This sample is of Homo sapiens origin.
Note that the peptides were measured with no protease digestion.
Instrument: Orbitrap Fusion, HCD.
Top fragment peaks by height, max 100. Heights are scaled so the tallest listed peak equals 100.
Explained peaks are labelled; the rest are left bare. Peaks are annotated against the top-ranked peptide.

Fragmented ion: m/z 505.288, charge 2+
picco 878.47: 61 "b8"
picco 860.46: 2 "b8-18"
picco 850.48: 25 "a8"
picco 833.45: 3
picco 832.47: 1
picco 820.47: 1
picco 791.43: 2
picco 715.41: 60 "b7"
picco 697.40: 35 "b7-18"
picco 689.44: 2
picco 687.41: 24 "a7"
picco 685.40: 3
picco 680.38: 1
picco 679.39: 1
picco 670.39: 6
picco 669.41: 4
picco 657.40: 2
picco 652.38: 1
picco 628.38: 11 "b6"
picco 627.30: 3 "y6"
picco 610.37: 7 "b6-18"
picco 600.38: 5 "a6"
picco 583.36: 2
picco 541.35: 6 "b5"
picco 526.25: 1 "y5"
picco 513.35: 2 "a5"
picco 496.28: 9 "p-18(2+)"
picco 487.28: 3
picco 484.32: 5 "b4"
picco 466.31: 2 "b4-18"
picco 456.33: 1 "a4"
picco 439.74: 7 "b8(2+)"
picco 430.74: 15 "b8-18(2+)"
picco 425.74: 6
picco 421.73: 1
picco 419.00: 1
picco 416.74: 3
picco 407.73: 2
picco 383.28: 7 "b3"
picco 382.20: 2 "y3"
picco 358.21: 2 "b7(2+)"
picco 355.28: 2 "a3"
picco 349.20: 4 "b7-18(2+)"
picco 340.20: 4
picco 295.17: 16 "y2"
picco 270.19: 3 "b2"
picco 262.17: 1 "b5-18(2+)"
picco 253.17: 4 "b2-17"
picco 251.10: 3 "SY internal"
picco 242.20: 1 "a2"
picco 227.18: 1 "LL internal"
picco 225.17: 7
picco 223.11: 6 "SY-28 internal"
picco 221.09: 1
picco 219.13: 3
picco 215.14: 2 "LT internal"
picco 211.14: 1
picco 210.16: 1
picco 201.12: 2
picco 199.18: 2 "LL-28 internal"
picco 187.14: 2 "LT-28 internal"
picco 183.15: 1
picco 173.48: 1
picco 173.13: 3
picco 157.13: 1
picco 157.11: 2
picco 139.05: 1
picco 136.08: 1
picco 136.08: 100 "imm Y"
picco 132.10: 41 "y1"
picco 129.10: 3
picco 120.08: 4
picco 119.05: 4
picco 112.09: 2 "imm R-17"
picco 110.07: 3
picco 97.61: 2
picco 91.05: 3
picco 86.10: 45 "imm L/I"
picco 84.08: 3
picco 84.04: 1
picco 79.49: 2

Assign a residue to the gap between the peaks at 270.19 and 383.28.
Here the gap is 113.09, a match for leucine or isoleucine (L/I) with its residue mass of 113.08.

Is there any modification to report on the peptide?
No.

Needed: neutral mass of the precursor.
Computed: 1008.561 Da. Method: (m/z − 1.00728) × 2.

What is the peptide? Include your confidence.
RLLTGSSYL, confident

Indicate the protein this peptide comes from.
DmX-like protein 1 (DMXL1, Q9Y485), residues 124 to 132.

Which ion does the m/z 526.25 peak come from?
Peak m/z 526.25 -> y5: the last 5 residues (GSSYL), charge 1+.